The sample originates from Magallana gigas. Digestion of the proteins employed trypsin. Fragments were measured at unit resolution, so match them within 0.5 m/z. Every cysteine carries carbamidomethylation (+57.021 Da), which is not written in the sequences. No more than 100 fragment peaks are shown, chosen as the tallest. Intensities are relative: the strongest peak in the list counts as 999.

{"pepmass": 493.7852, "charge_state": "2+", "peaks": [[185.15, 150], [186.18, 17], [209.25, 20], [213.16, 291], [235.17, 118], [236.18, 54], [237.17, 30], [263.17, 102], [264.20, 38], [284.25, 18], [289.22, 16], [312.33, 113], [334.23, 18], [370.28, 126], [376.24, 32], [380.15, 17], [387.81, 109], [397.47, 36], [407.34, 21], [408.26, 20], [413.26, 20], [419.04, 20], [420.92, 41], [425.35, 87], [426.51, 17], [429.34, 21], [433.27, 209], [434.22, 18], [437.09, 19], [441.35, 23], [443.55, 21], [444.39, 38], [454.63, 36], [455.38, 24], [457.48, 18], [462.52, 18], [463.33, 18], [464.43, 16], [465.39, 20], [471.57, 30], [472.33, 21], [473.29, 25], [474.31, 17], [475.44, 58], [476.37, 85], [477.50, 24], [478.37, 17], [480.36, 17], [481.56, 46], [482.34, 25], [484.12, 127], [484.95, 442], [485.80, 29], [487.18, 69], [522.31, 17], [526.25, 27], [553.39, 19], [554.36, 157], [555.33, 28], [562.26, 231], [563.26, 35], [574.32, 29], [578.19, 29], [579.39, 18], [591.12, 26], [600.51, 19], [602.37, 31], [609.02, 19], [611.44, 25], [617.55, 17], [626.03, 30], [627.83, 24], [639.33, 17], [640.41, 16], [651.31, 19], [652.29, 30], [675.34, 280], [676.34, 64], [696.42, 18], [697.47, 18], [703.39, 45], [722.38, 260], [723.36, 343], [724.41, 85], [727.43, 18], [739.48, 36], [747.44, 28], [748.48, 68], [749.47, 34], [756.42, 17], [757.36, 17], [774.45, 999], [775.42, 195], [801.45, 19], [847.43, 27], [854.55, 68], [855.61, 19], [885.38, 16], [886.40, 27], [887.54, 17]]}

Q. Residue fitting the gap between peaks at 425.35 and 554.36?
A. With a residue mass of 129.04, glutamate (E) matches the gap of 129.01.

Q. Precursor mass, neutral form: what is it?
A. 985.556 Da, which is the difference m/z − 1.00728 multiplied by 2.

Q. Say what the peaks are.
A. a2 = 185.15; b2 = 213.16; b3 = 312.33; y3 = 376.24; y7^2 = 387.81; b4-H2O = 407.34; b4 = 425.35; b4 13C = 426.51; y4 = 433.27; y4 13C = 434.22; prec-H2O^2 = 484.95; b5 = 554.36; b5 13C = 555.33; y5 = 562.26; y5 13C = 563.26; b6 = 611.44; y6 = 675.34; y6 13C = 676.34; y7 = 774.45; y7 13C = 775.42

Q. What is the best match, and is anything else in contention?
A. IVVIEGSNR [almost certain, 99%]